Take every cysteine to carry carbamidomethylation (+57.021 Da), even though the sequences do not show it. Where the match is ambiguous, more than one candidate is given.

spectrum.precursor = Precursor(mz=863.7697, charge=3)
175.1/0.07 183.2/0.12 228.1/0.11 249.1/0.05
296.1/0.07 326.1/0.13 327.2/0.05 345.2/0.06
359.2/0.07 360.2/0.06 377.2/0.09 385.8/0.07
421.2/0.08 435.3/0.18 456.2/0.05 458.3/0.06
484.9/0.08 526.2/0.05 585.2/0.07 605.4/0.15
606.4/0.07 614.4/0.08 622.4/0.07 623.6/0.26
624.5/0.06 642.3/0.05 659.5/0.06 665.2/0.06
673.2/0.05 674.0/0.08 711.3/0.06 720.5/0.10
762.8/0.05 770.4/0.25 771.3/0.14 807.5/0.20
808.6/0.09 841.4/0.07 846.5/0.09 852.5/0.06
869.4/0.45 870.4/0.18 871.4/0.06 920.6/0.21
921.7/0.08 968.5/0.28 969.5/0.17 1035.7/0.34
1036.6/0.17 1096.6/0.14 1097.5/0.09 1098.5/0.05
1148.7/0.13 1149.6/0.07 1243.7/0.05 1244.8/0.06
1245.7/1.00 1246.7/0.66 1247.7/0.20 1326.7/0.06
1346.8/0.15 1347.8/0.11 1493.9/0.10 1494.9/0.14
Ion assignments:
- 175.1: y1
- 345.2: y3
- 458.3: y4
- 605.4: y5
- 720.5: y6
- 807.5: y7
- 920.6: y8
- 1035.7: y9
- 1148.7: y10
- 1245.7: y11
- 623.6: y11^2+
- 1346.8: y12
- 674.0: y12^2+
- 1493.9: y13
- 296.1: b3
- 456.2: b4
- 585.2: b5
- 642.3: b6
- 770.4: b7
- 385.8: b7^2+
- 869.4: b8
- 435.3: b8^2+
- 968.5: b9
- 484.9: b9^2+
- 1096.6: b10
- 1243.7: b11
- 622.4: b11^2+
- 673.2: b12^2+
- 1326.7: b12-H2O
- 841.4: a8
- 606.4: y5 isotope
- 771.3: b7 isotope
- 808.6: y7 isotope
- 870.4: b8 isotope
- 921.7: y8 isotope
- 969.5: b9 isotope
- 1036.6: y9 isotope
- 1097.5: b10 isotope
- 1246.7: y11 isotope
- 1347.8: y12 isotope
Shortlist:
#1 SAHCEGQVVQFTPLDLSDFLAVR (confidence 0.99)
Modifications: only the fixed ones
Formula: C114H177N31O36S
Explained intensity: 78%
Backbone bonds with an ion: 19 of 22
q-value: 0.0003
Organism: Trypanosoma brucei
Neutral mass: 2588.287 Da

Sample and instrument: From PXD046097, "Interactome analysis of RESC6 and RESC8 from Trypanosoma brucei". Taxon: Trypanosoma brucei. The sample: strain: procyclic form 29-13; material: mitochondrial extract; extract: streptavidin pulldown of biotinylated proteins; genotype: RESC6-TurboID, RESC14 RNAi. Proteolysis: trypsin. Fragment spectra were generated by HCD and measured on Orbitrap Fusion Lumos. Fragment masses are of low resolution, good to about 0.5 m/z.